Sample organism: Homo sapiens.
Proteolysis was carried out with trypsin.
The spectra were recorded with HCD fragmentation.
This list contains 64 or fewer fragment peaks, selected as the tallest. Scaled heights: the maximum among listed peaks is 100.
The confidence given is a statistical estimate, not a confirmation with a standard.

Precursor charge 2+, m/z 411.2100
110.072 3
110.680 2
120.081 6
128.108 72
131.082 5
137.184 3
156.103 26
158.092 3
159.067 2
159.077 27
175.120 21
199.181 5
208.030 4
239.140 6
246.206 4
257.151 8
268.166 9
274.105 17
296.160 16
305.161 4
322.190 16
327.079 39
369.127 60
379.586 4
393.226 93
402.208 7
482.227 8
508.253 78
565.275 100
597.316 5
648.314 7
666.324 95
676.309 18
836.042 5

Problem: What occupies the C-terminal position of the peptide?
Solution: R, arginine.

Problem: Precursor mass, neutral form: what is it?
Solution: 820.405 Da, i.e. (m/z − 1.00728) × 2.

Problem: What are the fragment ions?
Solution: immonium F 120.081, a1 128.108, internal TG-CO 131.082, b1 156.103, y1-NH3 158.092, internal TG 159.077, y1 175.120, b2-H2O 239.140, b2 257.151, internal TGD 274.105, b3-H2O 296.160, y2-NH3 305.161, y2 322.190, y3 393.226, precursor-H2O²⁺ 402.208, b5-H2O 482.227, y4 508.253, y5 565.275, y6-H2O 648.314, y6 666.324

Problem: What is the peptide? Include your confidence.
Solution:
- (ac)-LTGDAFR (prob. 90%)